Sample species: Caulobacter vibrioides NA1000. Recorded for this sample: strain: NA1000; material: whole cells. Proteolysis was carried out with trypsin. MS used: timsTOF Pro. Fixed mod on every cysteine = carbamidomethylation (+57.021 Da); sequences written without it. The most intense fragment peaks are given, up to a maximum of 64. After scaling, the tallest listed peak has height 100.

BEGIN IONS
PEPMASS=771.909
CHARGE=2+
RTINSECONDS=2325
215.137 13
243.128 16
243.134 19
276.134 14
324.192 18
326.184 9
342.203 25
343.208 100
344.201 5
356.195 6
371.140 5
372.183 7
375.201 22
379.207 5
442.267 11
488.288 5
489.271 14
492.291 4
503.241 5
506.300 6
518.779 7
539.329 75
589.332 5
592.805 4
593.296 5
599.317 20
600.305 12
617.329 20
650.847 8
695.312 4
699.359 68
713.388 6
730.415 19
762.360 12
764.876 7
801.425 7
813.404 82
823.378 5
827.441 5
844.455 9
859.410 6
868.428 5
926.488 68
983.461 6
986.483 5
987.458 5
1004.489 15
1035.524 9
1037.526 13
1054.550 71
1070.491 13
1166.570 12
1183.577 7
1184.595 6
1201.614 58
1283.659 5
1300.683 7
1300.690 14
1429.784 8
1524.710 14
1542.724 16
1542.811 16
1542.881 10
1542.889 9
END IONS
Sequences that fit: {"EIVFQLNCPVPAR": 0.99}
Molecular formula: C69H111N19O19S | Calculated mass: 1541.8024 Da | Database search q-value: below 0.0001 | From protein: Uncharacterized protein (CCNA_01026, A0A0H3C6A8) | Protein's organism: Caulobacter vibrioides
Peak identities: 215.137 a2, 243.134 b2, 276.134 int(FQ), 324.192 b3-H2O, 326.184 y3-NH3, 342.203 b3, 343.208 y3, 356.195 int(QLN), 375.201 int(VFQ), 488.288 int(IVFQ), 489.271 b4, 539.329 y5, 589.332 a5, 599.317 b5-H2O, 600.305 b5-NH3, 617.329 b5, 650.847 y11++, 699.359 y6, 713.388 b6-NH3, 730.415 b6, 813.404 y7, 844.455 b7, 926.488 y8, 986.483 b8-H2O, 987.458 b8-NH3, 1004.489 b8, 1037.526 y9-NH3, 1054.550 y9, 1183.577 b10-NH3, 1184.595 y10-NH3, 1201.614 y10, 1283.659 y11-NH3, 1300.683 y11, 1542.811 parent